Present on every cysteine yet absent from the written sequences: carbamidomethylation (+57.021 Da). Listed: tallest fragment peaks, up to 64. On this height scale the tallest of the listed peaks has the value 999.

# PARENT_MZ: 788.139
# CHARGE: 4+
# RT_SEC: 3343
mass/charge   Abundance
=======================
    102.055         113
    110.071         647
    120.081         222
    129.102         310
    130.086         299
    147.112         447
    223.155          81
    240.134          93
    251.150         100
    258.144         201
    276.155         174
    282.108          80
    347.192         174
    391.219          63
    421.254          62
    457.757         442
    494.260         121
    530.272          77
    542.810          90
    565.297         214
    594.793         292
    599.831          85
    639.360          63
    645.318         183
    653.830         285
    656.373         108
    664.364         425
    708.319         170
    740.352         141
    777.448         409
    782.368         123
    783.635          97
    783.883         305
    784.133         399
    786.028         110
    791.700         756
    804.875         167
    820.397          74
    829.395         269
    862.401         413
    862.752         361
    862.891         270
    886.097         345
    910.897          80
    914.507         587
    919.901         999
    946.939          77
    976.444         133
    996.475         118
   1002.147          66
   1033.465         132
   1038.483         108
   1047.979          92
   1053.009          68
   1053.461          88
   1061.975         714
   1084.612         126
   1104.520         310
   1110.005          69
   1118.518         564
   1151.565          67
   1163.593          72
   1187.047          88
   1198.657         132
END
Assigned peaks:
| m/z | ion |
|---|---|
| 102.055 | imm(E) |
| 110.071 | imm(H) |
| 120.081 | imm(F) |
| 129.102 | y1-H2O |
| 130.086 | y1-NH3 |
| 147.112 | y1 |
| 223.155 | internal IH-CO |
| 251.150 | internal IH |
| 258.144 | y2-H2O |
| 276.155 | y2 |
| 347.192 | y3 |
| 391.219 | b6++ |
| 421.254 | internal GIHI |
| 457.757 | y8++ |
| 494.260 | y4 |
| 530.272 | b8++ |
| 542.810 | y10++ |
| 565.297 | y5 |
| 594.793 | b9++ |
| 599.831 | y11++ |
| 645.318 | b10++ |
| 656.373 | y12++ |
| 664.364 | y6 |
| 708.319 | b17+++ |
| 740.352 | b11++ |
| 777.448 | y7 |
| 783.635 | precursor-H2O++++ |
| 783.883 | precursor-NH3++++ |
| 784.133 | precursor-NH3++++ 13C |
| 791.700 | b19+++ |
| 804.875 | b12++ |
| 829.395 | b20+++ |
| 886.097 | b22+++ |
| 910.897 | b14-H2O++ |
| 914.507 | y8 |
| 919.901 | b14++ |
| 976.444 | b15++ |
| 1033.465 | b16++ |
| 1053.461 | b17-NH3++ |
| 1061.975 | b17++ |
| 1084.612 | y10 |
| 1110.005 | b18-NH3++ |
| 1118.518 | b18++ |
| 1187.047 | b19++ |
| 1198.657 | y11 |
ID: RLRPEEMFETW[Trp->Kynurenin]EDDLNGIHIVAFAEK
Confidence: 90%
Modified residues: oxidation to kynurenine on W11
Matched intensity: 80%
Bonds covered: 18 of 25
Protein match: Calsequestrin-2 (CASQ2, O14958)
Position in protein: 251-276
Neutral mass: 3148.527 Da
Order not shown by the fragments: R1-E6, M7-F8

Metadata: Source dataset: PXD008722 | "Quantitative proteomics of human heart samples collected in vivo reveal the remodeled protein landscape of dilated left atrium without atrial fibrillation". Organism of origin: Homo sapiens. Conditions of this sample: material: right atrium biopsy; clinical group: mitral valve regurgitation; fraction: 12. The digest was prepared with trypsin. Spectra were recorded on Q Exactive using HCD fragmentation.